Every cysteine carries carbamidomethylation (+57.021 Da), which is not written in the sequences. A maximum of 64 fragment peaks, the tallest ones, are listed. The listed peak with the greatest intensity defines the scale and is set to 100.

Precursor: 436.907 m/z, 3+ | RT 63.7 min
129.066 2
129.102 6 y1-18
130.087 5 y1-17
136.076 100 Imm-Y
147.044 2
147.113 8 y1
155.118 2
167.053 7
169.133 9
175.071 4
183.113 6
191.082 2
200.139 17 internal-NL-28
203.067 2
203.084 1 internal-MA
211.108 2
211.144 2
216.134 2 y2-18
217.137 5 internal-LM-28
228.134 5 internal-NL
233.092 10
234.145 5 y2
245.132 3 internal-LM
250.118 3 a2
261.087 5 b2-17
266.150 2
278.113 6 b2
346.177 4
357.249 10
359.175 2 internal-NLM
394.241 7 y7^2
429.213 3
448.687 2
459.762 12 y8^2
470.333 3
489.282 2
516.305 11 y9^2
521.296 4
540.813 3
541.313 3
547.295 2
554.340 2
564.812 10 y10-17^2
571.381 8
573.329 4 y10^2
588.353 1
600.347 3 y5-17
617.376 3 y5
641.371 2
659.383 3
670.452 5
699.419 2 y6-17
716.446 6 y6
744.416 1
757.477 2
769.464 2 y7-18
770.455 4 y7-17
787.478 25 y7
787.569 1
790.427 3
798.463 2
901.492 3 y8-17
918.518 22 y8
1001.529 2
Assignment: YNLMAVRLNSK (high, 99%)
Elemental formula: C57H97N17O16S; Calculated mass: 1307.7020 Da; Matched intensity: 71%; Backbone bonds with an ion: 8 of 10; Neutral mass: 1307.699 Da; Order taken from the database: R7-N9

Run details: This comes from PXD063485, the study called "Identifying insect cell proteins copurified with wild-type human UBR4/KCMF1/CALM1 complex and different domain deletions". Source species: Trichoplusia ni. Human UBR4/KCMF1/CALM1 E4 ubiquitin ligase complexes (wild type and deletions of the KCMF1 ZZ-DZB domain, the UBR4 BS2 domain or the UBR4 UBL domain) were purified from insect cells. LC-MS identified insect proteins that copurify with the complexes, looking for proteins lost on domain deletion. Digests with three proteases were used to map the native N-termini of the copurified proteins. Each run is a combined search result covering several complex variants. The sample: strain: High Five cells; material: purified recombinant human UBR4/KCMF1/CALM1 complex with copurified insect proteins; extract: HisTrap affinity and size-exclusion purification. Proteins were cut into peptides with trypsin. Spectra from Orbitrap Exploris 480, fragmentation method HCD.